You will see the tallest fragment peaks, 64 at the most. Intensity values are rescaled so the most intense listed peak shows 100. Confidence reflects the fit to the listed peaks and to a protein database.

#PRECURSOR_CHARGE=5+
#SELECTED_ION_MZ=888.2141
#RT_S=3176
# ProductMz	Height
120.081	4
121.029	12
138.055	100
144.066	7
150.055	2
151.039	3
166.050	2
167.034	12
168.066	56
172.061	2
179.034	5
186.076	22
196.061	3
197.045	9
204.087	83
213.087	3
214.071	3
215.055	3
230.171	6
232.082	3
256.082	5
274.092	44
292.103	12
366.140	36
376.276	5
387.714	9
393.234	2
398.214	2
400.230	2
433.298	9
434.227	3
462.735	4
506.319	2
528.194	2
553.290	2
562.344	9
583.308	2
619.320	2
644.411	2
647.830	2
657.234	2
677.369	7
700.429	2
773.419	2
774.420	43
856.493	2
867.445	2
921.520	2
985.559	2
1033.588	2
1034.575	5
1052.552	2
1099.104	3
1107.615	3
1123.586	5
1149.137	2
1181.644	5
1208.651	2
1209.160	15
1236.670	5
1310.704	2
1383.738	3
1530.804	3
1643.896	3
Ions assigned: 376.276 (y1+ +K[TMT6plex]); 433.298 (y2+ +G); 562.344 (y3+ +E); 774.420 (y5+ +PD); 387.714 (y5++); 1034.575 (y7+ +FL); 1181.644 (y8+ +F); 393.234 (b1+ +[TMT6plex]-Y); 506.319 (b2+ +L); 1033.588 (b8+); 1310.704 (b10-NH3+); 138.055 (HexNAc fragment oxonium); 144.066 (HexNAc fragment oxonium); 168.066 (HexNAc-2H2O oxonium); 186.076 (HexNAc-H2O oxonium); 204.087 (HexNAc oxonium); 366.140 (HexHexNAc oxonium); 528.194 (Hex2HexNAc oxonium); 1107.615 (Y0++); 1209.160 (Y1++); 213.087 (PD internal); 120.081 (immonium F); 230.171 (tag ion)
Best match: [TMT6plex]-YLGNATAIFFLPDEGK[TMT6plex] with an N-glycan of about 2223 Da, composition not settled
ID confidence: fairly confident, 90%
Precursor neutral mass: 4436.034 Da

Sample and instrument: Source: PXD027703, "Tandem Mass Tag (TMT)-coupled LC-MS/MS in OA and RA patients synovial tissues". In terms of species, the sample is from Homo sapiens. Quantitative proteomics comparing synovial tissue from rheumatoid arthritis and osteoarthritis patients undergoing joint replacement. Patient samples were pooled into three groups per disease, TMT-labelled, combined into one multiplex and fractionated by high pH reversed phase; each run is one fraction of the mixed sample. The protein sample was treated with trypsin for digestion. The mass spectrometer used was Q Exactive, with HCD as the fragmentation method.